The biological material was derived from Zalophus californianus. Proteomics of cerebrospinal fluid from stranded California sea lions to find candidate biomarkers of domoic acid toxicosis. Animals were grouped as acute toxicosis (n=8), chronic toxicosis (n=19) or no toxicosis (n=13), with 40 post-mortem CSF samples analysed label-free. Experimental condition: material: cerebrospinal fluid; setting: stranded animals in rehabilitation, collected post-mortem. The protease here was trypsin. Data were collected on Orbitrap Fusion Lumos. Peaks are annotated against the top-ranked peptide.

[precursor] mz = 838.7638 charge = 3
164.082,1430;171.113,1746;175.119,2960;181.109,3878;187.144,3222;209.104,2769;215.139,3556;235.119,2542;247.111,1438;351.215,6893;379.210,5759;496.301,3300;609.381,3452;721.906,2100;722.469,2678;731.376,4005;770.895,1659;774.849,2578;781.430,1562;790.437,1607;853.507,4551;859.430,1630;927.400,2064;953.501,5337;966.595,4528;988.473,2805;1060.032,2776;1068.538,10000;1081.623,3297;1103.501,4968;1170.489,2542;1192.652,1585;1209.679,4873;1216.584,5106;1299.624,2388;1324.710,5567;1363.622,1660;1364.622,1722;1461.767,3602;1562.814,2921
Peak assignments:
- 175.12: y1
- 496.30: y4
- 609.38: y5
- 722.47: y6
- 853.51: y7
- 966.60: y8
- 1081.62: y9
- 1209.68: y10
- 1324.71: y11
- 1461.77: y12
- 1562.81: y13
- 1068.54: y19++
- 171.11: b2
- 379.21: b4
- 774.85: b15++
- 1192.65: y10-NH3
- 1060.03: y19-NH3++
- 351.22: a4
- 181.11: int(AH-CO)
- 209.10: int(AH)
- 235.12: int(HP)
Call: AVAHPGYNAATHDQDIMLLHLAR
Certainty: 99%
PTMs: none
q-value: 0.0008
Protein match: Kallikrein-6 (KLK6, A0A6J2EVS8)
Location: 94-116
Species: Zalophus californianus
Observed mass: 2513.270 Da
Residues the ladder does not order: A1-V2, A3-H4, P5-A10, H20-A22